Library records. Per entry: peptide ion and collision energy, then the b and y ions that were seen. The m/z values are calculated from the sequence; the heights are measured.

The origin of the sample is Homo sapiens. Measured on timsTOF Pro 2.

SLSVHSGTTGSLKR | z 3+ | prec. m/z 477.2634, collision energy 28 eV
522.283 327 y10++
560.352 421 y5
615.333 999 y12++
661.399 184 y6
819.468 300 y8
906.500 188 y9
1043.559 336 y10

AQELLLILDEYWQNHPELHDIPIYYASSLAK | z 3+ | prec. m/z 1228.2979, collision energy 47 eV
442.230 837 b4
555.314 558 b5
668.398 743 b6
781.482 999 b7
894.566 418 b8
902.462 488 y8
977.507 565 y17++
1009.593 325 b9
1098.558 496 y19++
1112.599 302 y10
1138.635 558 b10
1172.092 519 b19++
1229.605 356 b20++
1273.129 341 y21++
1340.710 155 y12
1395.164 434 y23++
1451.706 496 y24++
1477.769 70 y13
1508.248 395 y25++
1564.790 410 y26++

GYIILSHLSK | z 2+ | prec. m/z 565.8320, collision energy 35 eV
234.145 215 y2
334.176 235 b3
347.229 405 y3
447.260 103 b4
484.288 190 y4
571.320 204 y5
647.376 19 b6
684.404 999 y6
784.435 80 b7
797.488 314 y7
897.519 167 b8
910.572 272 y8

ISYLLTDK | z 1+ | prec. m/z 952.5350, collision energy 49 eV
262.140 464 y2
363.187 999 y3
364.187 451 b3
476.271 58 y4
477.271 412 b4
590.355 606 b5
691.403 580 b6
806.429 258 b7

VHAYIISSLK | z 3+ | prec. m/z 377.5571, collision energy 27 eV
237.135 627 b2
260.197 712 y2
308.172 393 b3
434.261 999 y4
471.235 553 b4
547.345 457 y5
584.319 234 b5
894.529 282 y8

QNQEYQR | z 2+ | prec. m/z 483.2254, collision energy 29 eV
303.178 790 y2
371.167 461 b3
466.241 999 y3
595.283 569 y4
723.342 993 y5
837.385 632 y6

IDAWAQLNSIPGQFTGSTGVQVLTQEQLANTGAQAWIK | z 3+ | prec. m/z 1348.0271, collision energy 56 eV
300.155 679 b3
446.276 597 y3
486.235 604 b4
517.313 470 y4
557.272 470 b5
645.372 693 y5
685.330 567 b6
773.430 641 y7
779.405 731 y14++
798.414 663 b7
829.928 597 y15++
874.478 410 y8
886.471 999 y16++
912.457 671 b8
988.521 410 y9
999.489 589 b9
1059.558 358 y10
1112.573 455 b10
1128.603 440 y21++
1172.642 365 y11
1200.630 581 y23++
1251.153 858 y24++
1324.688 350 y25++
1394.706 358 b13
1429.743 306 y13
1465.754 820 y28++
1557.802 171 y14
1658.850 343 y15

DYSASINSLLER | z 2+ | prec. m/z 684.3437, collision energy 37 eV
279.098 828 b2
366.130 801 b3
530.330 999 y4
617.362 207 y5
731.405 963 y6
838.358 504 b8
844.489 522 y7
931.521 90 y8
1002.558 630 y9
1089.590 711 y10

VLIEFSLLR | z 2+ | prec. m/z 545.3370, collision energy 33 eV
213.160 133 b2
288.203 76 y2
326.244 103 b3
401.287 133 y3
455.286 136 b4
488.319 157 y4
635.388 608 y5
689.387 88 b6
764.430 798 y6
802.471 121 b7
877.514 999 y7
990.598 200 y8

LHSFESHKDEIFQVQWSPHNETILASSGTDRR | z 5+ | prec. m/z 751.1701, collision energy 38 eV
243.129 590 b4++
338.182 400 b3
419.696 469 b7++
541.257 655 b9++
588.820 283 y11++
604.316 237 y5
605.778 637 b10++
662.320 265 b11++
701.325 390 b6
735.854 362 b12++
778.380 195 y7
827.419 492 y15++
838.384 265 b7
849.417 349 y8
849.418 288 b14++
870.935 999 y16++
913.447 367 b15++
962.501 446 y9
963.974 506 y17++
966.479 283 b8
1006.487 311 b16++
1028.004 190 y18++
1050.003 42 b17++
1077.538 367 y19++
1081.506 316 b9

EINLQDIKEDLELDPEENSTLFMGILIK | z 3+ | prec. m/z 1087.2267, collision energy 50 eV
357.177 884 b3
486.365 389 y4
656.343 902 b11++
674.427 752 y6
777.406 999 b13++
796.424 831 y14++
821.495 619 y7
826.430 769 b7
853.937 893 y15++
934.579 389 y8
1012.489 937 b17++
1035.627 380 y9
1089.056 681 y19++
1113.026 840 b19++
1122.659 389 y10
1153.577 752 y20++
1236.702 336 y11
1311.679 354 b11
1331.680 760 y23++
1365.745 265 y12
1395.709 380 y24++
1440.722 221 b12
1553.806 424 b13
1668.833 530 b14

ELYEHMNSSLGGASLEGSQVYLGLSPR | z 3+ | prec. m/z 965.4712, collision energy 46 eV
272.172 382 y2
359.204 999 y3
472.288 308 y4
516.795 660 y9++
529.309 524 y5
602.769 475 b10++
631.280 666 b11++
642.393 542 y6
659.790 487 b12++
672.299 493 b5
695.309 351 b13++
738.825 500 b14++
803.339 370 b6
805.457 913 y7
859.888 481 b16++
904.525 746 y8
917.382 426 b7
995.944 604 b19++
1004.414 426 b8
1032.584 351 y9
1045.478 549 b20++
1091.446 234 b9
1119.616 290 y10
1176.637 672 y11
1183.552 493 b22++
1204.530 333 b10
1261.552 438 b11
1305.680 382 y12
1318.573 247 b12
1326.640 314 y25++
1389.610 142 b13
1418.764 561 y13
1476.642 389 b14
1505.796 284 y14

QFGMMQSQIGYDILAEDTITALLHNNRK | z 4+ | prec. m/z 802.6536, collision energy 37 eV
668.359 614 y5
698.389 363 y12++
723.295 465 b6
762.910 539 y13++
798.429 999 y14++
810.327 144 b7
854.971 369 y15++
894.527 320 y7
938.386 903 b8
969.026 630 y17++
1050.558 214 y18++
1051.470 214 b9
1066.612 470 y9
1079.069 491 y19++
1135.611 331 y20++
1307.185 192 y23++

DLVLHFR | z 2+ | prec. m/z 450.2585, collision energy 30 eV
229.118 241 b2
322.187 299 y2
328.187 112 b3
459.246 485 y3
572.330 999 y4
671.399 577 y5
725.398 105 b6